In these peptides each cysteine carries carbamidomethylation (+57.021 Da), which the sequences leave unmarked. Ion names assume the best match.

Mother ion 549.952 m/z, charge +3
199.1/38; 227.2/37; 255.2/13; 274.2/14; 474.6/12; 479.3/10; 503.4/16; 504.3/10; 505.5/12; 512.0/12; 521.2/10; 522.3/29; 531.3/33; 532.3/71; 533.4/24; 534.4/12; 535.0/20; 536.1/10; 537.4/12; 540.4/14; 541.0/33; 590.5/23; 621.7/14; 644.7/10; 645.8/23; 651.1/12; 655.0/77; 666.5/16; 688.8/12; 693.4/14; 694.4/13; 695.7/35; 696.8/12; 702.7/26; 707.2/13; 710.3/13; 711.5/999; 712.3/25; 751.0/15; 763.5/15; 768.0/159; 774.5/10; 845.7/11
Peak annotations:
590.5,y9++
655.0,y10++
711.5,y11++
768.0,y12++
227.2,b2
645.8,y10-H2O++
199.1,a2
Best hit: ILLENIEDYFNHK
How sure: 99%
Other contenders: -
Modifications: none
Monoisotopic mass: 1646.8304 Da
Explained intensity: 68%
Cleavages seen: 4 of 12
Protein match: Uncharacterized protein (NWMN_0586, A0A0H3K6K0)
Residues: 7-19
Neutral mass: 1646.834 Da
Order not fixed by the main ion series: N5-K13

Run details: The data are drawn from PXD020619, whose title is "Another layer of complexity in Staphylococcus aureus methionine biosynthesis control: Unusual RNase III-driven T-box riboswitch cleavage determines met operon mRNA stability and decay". In terms of species, the sample is from Staphylococcus aureus subsp. aureus str. Newman. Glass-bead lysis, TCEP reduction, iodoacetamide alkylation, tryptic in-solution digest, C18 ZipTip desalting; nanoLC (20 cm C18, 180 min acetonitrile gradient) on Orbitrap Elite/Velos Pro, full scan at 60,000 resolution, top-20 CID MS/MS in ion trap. The digest was prepared with trypsin. Note that fragmentation was by CID. Fragment masses are of low resolution, good to about 0.5 m/z.